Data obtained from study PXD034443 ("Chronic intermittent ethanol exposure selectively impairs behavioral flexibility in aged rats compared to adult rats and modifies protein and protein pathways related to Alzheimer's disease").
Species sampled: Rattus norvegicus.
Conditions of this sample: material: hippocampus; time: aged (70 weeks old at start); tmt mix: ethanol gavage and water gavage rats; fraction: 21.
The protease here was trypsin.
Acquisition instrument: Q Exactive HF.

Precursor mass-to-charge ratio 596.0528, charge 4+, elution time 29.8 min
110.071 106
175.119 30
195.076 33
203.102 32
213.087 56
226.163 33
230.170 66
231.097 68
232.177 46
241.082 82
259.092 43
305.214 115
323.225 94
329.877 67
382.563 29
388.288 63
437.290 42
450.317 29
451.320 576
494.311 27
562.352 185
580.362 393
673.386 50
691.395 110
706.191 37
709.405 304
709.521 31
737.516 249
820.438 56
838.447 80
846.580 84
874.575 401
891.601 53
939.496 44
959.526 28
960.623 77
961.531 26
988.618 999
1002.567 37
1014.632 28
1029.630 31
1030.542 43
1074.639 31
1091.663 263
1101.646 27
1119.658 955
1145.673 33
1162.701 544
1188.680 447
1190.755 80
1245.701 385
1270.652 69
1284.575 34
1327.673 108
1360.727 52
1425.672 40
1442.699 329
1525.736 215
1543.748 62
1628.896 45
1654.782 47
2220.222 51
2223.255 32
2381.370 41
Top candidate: [TMTpro]-K[TMTpro]HNMC[Trioxidation]GDTEEEK[TMTpro] (90%)
Modified residues: a TMTpro tag on the N-terminus, a TMTpro tag on K1, trioxidation on C5 and a TMTpro tag on K12
Formula: C79[13C]21H164N20[15N]6O35S2
Theoretical neutral mass: 2380.1820 Da
Mass error: +0.0 ppm
Matched intensity: 70%
Cleavages seen: 11 of 11
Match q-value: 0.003
Protein match: Glutathione S-transferase Mu 5 (Gstm5, Q9Z1B2)
Residues whose order the peaks leave open: none
Peaks accounted for: 110.071 [imm H] | 203.102 [internal-TE-CO] | 213.087 [internal-TE-H2O] | 226.163 [y1(2+)] | 231.097 [internal-TE] | 241.082 [internal-EE-H2O] | 259.092 [internal-EE] | 305.214 [intact tag] | 451.320 [y1] | 562.352 [y2-H2O] | 580.362 [y2] | 691.395 [y3-H2O] | 709.405 [y3] | 709.521 [a1] | 737.516 [b1] | 820.438 [y4-H2O] | 838.447 [y4] | 846.580 [a2] | 874.575 [b2] | 939.496 [y5] | 960.623 [a3] | 988.618 [b3] | 1091.663 [a4] | 1101.646 [b4-H2O] | 1119.658 [b4] | 1270.652 [b5] | 1327.673 [b6] | 1425.672 [b7-NH3] | 1442.699 [b7] | 1525.736 [b8-H2O] | 1543.748 [b8] | 1654.782 [b9-H2O]